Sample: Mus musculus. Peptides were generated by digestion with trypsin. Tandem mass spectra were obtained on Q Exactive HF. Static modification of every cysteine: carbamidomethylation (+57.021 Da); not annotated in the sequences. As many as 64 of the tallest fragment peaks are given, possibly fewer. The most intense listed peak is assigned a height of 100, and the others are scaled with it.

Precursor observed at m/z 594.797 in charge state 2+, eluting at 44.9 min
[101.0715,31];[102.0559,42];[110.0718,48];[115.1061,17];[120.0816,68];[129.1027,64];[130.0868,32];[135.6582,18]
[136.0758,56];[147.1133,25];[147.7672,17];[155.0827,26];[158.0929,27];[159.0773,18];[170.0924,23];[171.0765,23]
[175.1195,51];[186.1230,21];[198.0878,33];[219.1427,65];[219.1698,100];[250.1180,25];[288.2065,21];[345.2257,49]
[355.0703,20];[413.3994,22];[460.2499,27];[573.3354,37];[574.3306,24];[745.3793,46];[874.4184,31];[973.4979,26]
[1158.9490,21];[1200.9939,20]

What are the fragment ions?
175.1195 y1
288.2065 y2
345.2257 y3
460.2499 y4
573.3354 y5
745.3793 y7
874.4184 y8
973.4979 y9
158.0929 y1-NH3
198.0878 b2-H2O
101.0715 a1
102.0559 imm(E)

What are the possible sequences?
  QSVEGDIN(deam)GLR (confidence 99%)

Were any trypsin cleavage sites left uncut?
Count: 0.

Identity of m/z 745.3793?
The ion observed at m/z 745.3793 is y7. It represents the last 7 residues (GDINGLR), charge 1+.

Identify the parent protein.
Keratin, type I cytoskeletal 16 (Krt16, Q9Z2K1), residues 210 to 220 (other genes whose proteins hold it: 1).

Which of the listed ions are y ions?
y1, y2, y3, y4, y5, y7, y8 and y9.